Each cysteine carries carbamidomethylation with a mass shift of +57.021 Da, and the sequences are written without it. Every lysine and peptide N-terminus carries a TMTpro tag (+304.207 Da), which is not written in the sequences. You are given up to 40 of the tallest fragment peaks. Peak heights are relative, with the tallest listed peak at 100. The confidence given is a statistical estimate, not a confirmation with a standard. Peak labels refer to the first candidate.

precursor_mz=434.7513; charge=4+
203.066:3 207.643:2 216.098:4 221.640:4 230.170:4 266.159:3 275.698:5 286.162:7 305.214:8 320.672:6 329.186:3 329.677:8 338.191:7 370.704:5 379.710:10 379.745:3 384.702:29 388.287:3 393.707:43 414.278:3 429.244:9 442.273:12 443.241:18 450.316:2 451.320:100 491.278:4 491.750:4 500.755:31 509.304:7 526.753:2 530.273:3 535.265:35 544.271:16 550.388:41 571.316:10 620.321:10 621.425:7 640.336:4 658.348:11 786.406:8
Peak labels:
mz,ion
451.320,y1 +K
550.388,y2 +V
275.698,y2^2+
442.273,b1 +H
221.640,b1^2+
571.316,b2 +E
286.162,b2^2+
658.348,b3 +S
329.677,b3^2+
786.406,b4 +Q
393.707,b4^2+
443.241,b5^2+ +V
500.755,b6^2+ +D
544.271,b7^2+ +S
640.336,b3-H2O
320.672,b3-H2O^2+
384.702,b4-H2O^2+
491.750,b6-H2O^2+
535.265,b7-H2O^2+
414.278,a1
203.066,int DS
216.098,int SQ
305.214,whole tag
Interpretation: HESQVDSVVK - 99%
Modified residues: only the fixed ones
Formula: C63[13C]14H128N16[15N]4O24
Mass error: -0.0 ppm
Share of listed intensity explained: 83%
Bonds covered: 9 of 9
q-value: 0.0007
Protein match: Receptor expression-enhancing protein 5 (Reep5, Q60870)
Protein positions: 144-153
Order not fixed by the main ion series: none

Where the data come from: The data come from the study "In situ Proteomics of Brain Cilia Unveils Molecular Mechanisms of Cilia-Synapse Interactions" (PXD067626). Species: Mus musculus. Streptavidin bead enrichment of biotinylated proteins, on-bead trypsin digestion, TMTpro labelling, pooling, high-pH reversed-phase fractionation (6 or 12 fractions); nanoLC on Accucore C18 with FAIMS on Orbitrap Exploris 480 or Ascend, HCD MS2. Experimental condition: extract: streptavidin-enriched biotinylated proteins; fraction: fraction 4. The peptides come from proteins digested with trypsin. Peptide fragmentation: HCD.